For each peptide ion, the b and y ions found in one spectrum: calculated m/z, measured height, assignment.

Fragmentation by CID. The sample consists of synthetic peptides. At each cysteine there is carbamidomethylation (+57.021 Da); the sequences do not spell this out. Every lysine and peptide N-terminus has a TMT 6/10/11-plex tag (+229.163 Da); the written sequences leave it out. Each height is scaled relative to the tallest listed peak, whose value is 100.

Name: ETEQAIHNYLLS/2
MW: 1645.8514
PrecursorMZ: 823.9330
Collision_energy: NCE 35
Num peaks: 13
519.775 12 b7²⁺
576.796 36 b8²⁺
589.303 2 b3
644.830 14 y11²⁺
658.328 78 b9²⁺
714.870 100 b10²⁺
717.362 3 b4
746.383 7 y6
771.412 71 b11²⁺
788.399 8 b5
901.483 24 b6
1038.542 8 b7
1152.585 1 b8

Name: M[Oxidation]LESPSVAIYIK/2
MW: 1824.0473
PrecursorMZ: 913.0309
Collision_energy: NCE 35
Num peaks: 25
376.276 52 y1
377.206 23 b1
489.360 30 y2
490.290 15 b2
560.352 1 y8²⁺
603.868 2 y9²⁺
619.332 35 b3
652.423 79 y3
706.364 41 b4
724.932 3 y11²⁺
765.507 28 y4
803.417 6 b5
836.544 50 y5
890.449 9 b6
935.613 9 y6
989.518 17 b7
1022.645 8 y7
1060.555 22 b8
1119.698 100 y8
1173.639 33 b9
1206.729 94 y9
1335.772 26 y10
1336.702 35 b10
1448.856 25 y11
1449.786 39 b11

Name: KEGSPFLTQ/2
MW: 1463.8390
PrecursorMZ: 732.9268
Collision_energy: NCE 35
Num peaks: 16
248.124 5 y2
361.208 1 y3
430.766 11 b4²⁺
479.292 3 b5²⁺
552.826 99 b6²⁺
587.428 12 b1
605.329 10 y5
609.368 80 b7²⁺
659.892 100 b8²⁺
692.361 1 y6
716.471 12 b2
773.492 4 b3
860.524 25 b4
1104.645 12 b6
1217.729 17 b7
1318.777 4 b8

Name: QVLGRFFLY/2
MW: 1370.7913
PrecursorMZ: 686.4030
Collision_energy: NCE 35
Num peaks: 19
295.165 7 y2
358.229 31 b1
392.256 24 b5²⁺
401.716 1 y6²⁺
457.297 34 b2
458.258 4 y7²⁺
465.790 13 b6²⁺
539.324 42 b7²⁺
570.381 20 b3
595.866 100 b8²⁺
627.403 5 b4
745.403 2 y5
783.504 3 b5
802.425 17 y6
915.509 27 y7
930.572 2 b6
1014.577 36 y8
1077.641 8 b7
1190.725 3 b8

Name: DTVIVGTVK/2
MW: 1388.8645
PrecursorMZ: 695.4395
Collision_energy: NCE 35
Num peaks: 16
345.197 20 b1
376.276 36 y1
446.245 25 b2
475.344 17 y2
545.313 60 b3
576.392 19 y3
633.413 100 y4
658.397 89 b4
732.482 72 y5
757.466 69 b5
814.487 16 b6
845.566 65 y6
915.535 14 b7
944.634 18 y7
1014.603 10 b8
1045.682 29 y8